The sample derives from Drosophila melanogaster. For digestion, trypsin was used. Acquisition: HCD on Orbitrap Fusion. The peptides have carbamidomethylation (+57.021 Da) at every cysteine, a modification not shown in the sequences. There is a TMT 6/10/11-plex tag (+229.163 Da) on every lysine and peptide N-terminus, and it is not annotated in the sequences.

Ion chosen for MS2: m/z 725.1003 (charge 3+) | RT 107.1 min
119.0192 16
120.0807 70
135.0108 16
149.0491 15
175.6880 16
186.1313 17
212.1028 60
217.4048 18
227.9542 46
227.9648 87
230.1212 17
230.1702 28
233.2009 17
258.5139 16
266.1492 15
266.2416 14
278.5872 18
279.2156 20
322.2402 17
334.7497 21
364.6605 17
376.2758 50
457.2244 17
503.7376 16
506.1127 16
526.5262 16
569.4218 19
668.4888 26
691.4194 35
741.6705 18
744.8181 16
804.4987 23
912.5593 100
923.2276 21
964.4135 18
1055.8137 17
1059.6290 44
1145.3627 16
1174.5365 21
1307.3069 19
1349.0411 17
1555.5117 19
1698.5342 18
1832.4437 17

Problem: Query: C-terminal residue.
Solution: Lysine [K].

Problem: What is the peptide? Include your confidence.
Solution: {"LLLVEDFPNVLLSDK": "99%"}

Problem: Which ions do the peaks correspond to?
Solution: 376.2758 [y(1)] | 691.4194 [y(4)] | 804.4987 [y(5)] | 569.4218 [b(3)] | 668.4888 [b(4)] | 912.5593 [b(6)] | 1059.6290 [b(7)] | 120.0807 [immonium F] | 230.1702 [cleaved tag]